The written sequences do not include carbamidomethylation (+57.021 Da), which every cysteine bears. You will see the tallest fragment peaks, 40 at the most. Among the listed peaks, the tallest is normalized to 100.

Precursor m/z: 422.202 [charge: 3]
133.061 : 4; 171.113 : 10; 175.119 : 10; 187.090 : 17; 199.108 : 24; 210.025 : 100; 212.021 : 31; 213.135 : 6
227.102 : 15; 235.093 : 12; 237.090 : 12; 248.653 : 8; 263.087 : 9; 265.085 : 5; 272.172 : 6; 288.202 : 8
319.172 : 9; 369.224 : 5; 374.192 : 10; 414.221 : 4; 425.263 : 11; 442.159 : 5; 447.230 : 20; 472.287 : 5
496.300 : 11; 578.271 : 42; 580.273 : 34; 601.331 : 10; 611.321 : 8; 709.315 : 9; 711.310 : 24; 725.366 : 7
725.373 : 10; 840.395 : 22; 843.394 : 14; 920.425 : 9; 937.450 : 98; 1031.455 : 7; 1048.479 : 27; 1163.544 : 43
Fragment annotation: y1 at 175.119, y2 at 288.202, y3 at 425.263, y3^2 at 213.135, y4 at 496.300, y4^2 at 248.653, y5 at 611.321, y6 at 725.366, y7 at 840.395, y8 at 937.450, y10 at 1163.544, b2 at 199.108, y8-NH3 at 920.425, y9-H2O at 1048.479, a2 at 171.113, int PE at 227.102, int PDND at 442.159
Interpretation: TPEPDNDAHLR
P(correct): 99%
Could also be: nothing close
Molecular formula: C52H81N17O20
Backbone bonds with an ion: 10 of 10
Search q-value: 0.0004
Taxon: Homo sapiens
Precursor neutral mass: 1263.584 Da

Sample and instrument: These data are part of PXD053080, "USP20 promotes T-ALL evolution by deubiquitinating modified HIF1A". The sample material stems from Homo sapiens. Sample details: material: cell lysate immunoprecipitate; genotype: USP20-Flag overexpression; treatment: anti-Flag (USP20-Flag) pull-down. Digestion enzyme: trypsin. Instrument | Orbitrap Exploris 480. Multiply charged fragments may be listed at their singly charged m/z, since the data were charge-deconvoluted.